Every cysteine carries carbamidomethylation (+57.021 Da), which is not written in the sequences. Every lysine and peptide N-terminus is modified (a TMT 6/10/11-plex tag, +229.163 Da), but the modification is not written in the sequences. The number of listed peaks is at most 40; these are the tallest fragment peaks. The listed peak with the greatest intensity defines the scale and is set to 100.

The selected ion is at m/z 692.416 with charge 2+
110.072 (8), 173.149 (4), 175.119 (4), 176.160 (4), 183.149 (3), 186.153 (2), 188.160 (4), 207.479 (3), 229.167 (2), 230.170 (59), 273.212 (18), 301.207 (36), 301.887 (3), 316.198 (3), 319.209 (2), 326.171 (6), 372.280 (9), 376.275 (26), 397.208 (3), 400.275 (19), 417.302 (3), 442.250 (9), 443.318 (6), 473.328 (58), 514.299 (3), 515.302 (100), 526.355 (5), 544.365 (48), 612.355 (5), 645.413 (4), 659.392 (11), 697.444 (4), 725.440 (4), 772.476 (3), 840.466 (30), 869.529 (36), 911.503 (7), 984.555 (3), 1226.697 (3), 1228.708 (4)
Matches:
1. AVDPIDAPK (99%)
Calculated monoisotopic mass: 1382.8175 Da
Matched intensity: 87%
Cleavages seen: 8 of 8
Protein's organism: Mus musculus
Fragment annotation: whole tag 230.170, a1 273.212, b1 301.207, internal DPI 326.171, a2 372.280, y1 376.275, internal PIDA 397.208, b2 400.275, y2 473.328, b3 515.302, y3-H2O 526.355, y3 544.365, b4 612.355, y4 659.392, a5 697.444, b5 725.440, y5 772.476, b6 840.466, y6 869.529, b7 911.503, y7 984.555

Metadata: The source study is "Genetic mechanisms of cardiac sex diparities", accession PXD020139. Source species: Mus musculus. The sample: material: heart; mixed conditions: sexes and strains or genotypes in one TMT set; fraction: 3. Protease used: trypsin. The fragmentation method was HCD, and the measurements were made on Q Exactive HF.